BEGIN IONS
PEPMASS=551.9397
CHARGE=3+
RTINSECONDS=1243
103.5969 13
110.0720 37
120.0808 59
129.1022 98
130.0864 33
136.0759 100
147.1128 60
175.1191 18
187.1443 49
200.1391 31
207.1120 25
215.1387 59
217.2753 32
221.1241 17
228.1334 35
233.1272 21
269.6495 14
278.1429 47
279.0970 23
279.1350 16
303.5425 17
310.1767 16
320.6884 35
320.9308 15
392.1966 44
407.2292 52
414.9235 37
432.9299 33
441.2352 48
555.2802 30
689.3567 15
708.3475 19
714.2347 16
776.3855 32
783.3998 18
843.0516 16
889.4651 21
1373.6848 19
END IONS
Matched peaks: Imm-H at 110.0720; Imm-F at 120.0808; y1-H2O at 129.1022; y1-NH3 at 130.0864; Imm-Y at 136.0759; y1 at 147.1128; internal NI-CO at 200.1391; b3 2+ at 221.1241; internal NI at 228.1334; b4 2+ at 278.1429; internal DY at 279.0970; y2 at 310.1767; b6 2+ at 392.1966; y3 at 407.2292; b3 at 441.2352; b4 at 555.2802; y6 at 708.3475; b6 at 783.3998
Proposed sequence: RFHNIDYSDVPYK
Certainty: 99%
Mods: none | Elemental formula: C76H108N20O22 | Theoretical neutral mass: 1652.7947 Da | Precursor error: +1.5 ppm | Bond coverage: 7 of 12 | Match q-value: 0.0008 | Protein: Sorting nexin/Vps5-like C-terminal domain-containing protein (H312_02974, A0A059EY26) | Protein positions: 14-26 | Species: Anncaliia algerae | Precursor neutral mass: 1652.797 Da

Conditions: organism=Anncaliia algerae. Sample conditions: material: purified polar tubes from germinated spores; extract: total extract: 2.5% SDS with 100 mM DTT. The protein sample was treated with trypsin for digestion. For these measurements the instrument was Q Exactive HF and fragmentation was done by HCD.